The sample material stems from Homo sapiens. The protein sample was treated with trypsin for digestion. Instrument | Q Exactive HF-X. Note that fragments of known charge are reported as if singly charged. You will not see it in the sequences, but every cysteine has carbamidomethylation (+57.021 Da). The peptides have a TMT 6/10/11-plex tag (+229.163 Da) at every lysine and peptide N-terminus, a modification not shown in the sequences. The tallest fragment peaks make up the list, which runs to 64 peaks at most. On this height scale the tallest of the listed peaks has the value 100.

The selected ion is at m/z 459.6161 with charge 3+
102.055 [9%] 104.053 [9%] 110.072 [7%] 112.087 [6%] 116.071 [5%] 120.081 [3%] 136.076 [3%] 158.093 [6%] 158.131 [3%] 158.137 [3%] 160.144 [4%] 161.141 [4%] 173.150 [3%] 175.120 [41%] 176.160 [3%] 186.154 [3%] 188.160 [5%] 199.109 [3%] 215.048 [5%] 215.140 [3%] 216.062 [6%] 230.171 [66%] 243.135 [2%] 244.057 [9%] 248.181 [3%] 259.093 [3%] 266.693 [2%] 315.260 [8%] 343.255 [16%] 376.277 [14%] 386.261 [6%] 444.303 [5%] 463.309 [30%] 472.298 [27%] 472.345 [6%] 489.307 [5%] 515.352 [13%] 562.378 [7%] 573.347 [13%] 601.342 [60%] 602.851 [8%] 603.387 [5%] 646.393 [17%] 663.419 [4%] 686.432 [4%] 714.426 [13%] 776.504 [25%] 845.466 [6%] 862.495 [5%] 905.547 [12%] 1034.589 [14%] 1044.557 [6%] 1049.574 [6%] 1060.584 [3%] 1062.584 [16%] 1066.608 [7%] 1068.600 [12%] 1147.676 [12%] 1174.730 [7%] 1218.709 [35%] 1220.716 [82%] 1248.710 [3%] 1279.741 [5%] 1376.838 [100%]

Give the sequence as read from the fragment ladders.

The precursor at m/z 459.6161, charge 3+, has a neutral mass of 1375.826 Da.

The y ladder begins at 19.018 (water plus a proton) and is read from the C-terminus:
y1 175.120: +156.102 = R
y3 663.419: +488.299 = possibly K(+229.16) + M
y4 776.504: +113.085 = L/I
y5 905.547: +129.043 = E
y6 1034.589: +129.042 = E
Between the last y ion and the whole peptide (MH+): 342.24 = L/I with the terminal +229.16

b series (read from the N-terminus; start 1.007, a proton):
b1 343.255: +342.248 = L/I with the terminal +229.16
b2 472.298: +129.043 = E
b3 601.342: +129.044 = E
b4 714.426: +113.084 = L/I
b5 845.466: +131.040 = M
Remainder from the last b ion to MH+ minus water: 513.36 = possibly K(+229.16) + R

Given the precursor mass, the b ion at 845.466 and the y ion at 175.120 break bonds that are 357.26 apart: K(+229.16)

We match the spectrum to LEEIMKR, calculated mass 1375.826 Da. Telling L from I takes more than these masses.

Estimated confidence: 85%
Other candidates: IEEIMKR (confidence 10%)
Fragment assignments under the best match: y_1 = 175.120, y_2++ = 266.693, y_3 = 663.419, y_4 = 776.504, y_5 = 905.547, y_6 = 1034.589, b_1 = 343.255, b_2 = 472.298, b_3 = 601.342, b_4 = 714.426, b_5 = 845.466, y_1-NH3 = 158.093, y_2-NH3 = 515.352, y_3-NH3 = 646.393, a_1 = 315.260, a_2 = 444.303, a_3 = 573.347, a_4 = 686.432, precursor = 1376.838, immonium E = 102.055, immonium M = 104.053, immonium R-NH3 = 112.087, cleaved tag = 230.171